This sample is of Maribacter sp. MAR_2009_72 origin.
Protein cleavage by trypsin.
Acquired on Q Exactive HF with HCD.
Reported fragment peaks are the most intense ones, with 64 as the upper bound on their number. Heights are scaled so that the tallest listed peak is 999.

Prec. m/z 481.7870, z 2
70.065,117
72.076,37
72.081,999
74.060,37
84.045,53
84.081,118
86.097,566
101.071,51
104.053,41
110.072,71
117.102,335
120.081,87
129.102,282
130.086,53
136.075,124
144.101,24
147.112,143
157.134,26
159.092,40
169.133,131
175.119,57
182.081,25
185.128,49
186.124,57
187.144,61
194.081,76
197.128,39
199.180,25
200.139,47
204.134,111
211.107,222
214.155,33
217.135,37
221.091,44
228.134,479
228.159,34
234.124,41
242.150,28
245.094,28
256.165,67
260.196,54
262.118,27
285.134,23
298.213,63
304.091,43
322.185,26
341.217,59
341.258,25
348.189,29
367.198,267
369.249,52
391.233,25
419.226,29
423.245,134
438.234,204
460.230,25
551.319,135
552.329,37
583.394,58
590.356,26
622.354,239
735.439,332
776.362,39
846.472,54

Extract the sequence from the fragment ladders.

For the precursor at m/z 481.7870 in charge state 2+, the neutral mass is 961.559 Da.

y ladder (C-terminus first), start = water + proton (19.018):
y1 147.112: +128.094 = K
y2 204.134: +57.022 = G
y3 367.198: +163.064 = Y
y4 438.234: +71.036 = A
y5 551.319: +113.085 = L/I
y6 622.354: +71.035 = A
y7 735.439: +113.085 = L/I
Final y -> MH+: 227.13 = perhaps A + R, or L/I + N, or Q + V (order unknown)

b ions, from the N-terminus, starting at a proton (1.007):
b2 228.134: +227.127 = perhaps A + R, or L/I + N, or Q + V (order unknown)
b3 341.217: +113.083 = L/I

Sequence with mass gaps: <gap 227.127>LALAYGK. L is written for L/I.

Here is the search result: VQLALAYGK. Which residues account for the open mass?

VQ weighs 227.127, for the gap of 227.127.
Whole peptide: calculated 961.560 Da, measured 961.559.

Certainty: near certain
Peak identities:
72.081: immonium V
84.045: immonium Q-NH3
84.081: immonium K-NH3
86.097: immonium L/I
101.071: immonium Q
129.102: y1-H2O
130.086: y1-NH3
136.075: immonium Y
147.112: y1
157.134: int LA-CO
185.128: int LA
186.124: y2-H2O
200.139: a2
204.134: y2
211.107: b2-NH3
214.155: int QL-CO
221.091: int YG
228.134: b2
242.150: int QL
256.165: int ALA
298.213: int LAL
341.217: b3
348.189: int LAY
367.198: y3
369.249: int LALA
419.226: int ALAY
438.234: y4
551.319: y5
622.354: y6
735.439: y7
846.472: y8-NH3